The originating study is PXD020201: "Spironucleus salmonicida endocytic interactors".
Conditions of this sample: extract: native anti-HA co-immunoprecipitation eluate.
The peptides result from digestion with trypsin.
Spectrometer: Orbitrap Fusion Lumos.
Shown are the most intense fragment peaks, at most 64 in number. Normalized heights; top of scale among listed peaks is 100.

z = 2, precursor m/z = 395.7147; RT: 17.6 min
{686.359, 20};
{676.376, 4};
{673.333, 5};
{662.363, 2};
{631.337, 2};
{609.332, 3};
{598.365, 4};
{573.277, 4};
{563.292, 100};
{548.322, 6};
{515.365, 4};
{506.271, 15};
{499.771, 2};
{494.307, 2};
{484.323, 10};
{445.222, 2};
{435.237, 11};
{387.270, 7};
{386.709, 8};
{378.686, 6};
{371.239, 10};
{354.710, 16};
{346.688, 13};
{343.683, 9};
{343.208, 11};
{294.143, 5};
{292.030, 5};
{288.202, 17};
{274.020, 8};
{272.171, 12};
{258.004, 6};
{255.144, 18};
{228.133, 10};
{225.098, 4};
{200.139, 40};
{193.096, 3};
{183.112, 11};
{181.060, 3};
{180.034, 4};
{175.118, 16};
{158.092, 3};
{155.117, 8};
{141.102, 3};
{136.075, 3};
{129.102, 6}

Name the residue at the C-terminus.
R, arginine.

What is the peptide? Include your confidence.
NLGYAPR, probability 99%

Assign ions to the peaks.
y5 = 563.292; a2 = 200.139; y2-17 = 255.144; y1 = 175.118; y4 = 506.271; y2 = 272.171; y3 = 343.208; b2 = 228.133; prec-18^2 = 386.709; y6 = 676.376; y1-17 = 158.092; Y immonium = 136.075